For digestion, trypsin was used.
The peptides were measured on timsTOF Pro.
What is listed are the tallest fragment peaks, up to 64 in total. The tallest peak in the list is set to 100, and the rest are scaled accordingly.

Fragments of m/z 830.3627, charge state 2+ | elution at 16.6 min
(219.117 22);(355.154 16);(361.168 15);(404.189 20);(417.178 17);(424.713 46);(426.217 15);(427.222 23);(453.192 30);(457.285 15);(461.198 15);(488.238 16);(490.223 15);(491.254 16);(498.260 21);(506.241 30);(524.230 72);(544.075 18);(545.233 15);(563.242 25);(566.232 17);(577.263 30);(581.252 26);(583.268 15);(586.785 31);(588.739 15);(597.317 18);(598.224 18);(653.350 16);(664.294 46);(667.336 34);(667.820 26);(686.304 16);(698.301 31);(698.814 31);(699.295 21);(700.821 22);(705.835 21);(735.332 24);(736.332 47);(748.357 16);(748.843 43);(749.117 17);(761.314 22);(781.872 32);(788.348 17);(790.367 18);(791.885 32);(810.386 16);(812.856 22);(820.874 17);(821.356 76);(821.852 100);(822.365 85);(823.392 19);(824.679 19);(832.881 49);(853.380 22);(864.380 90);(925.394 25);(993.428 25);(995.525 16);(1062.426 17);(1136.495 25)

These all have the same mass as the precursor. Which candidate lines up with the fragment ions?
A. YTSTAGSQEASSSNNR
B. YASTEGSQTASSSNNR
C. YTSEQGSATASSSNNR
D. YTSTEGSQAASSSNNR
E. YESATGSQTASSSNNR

The answer is A. Matched ions (b and y): 10 for A, 5 for B, 6 for C, 7 for D and 5 for E.

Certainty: 99%
Ions assigned: p-NH3++ = 821.852, y8 = 864.380, p-H2O++ = 821.356, b5 = 524.230, y6 = 664.294, y14++ = 698.301, b4 = 453.192, y5 = 577.263, b6 = 581.252, b6-H2O = 563.242, y11 = 1136.495, b9 = 925.394, y7 = 735.332, y10-NH3 = 1062.426, internal-TSTA = 361.168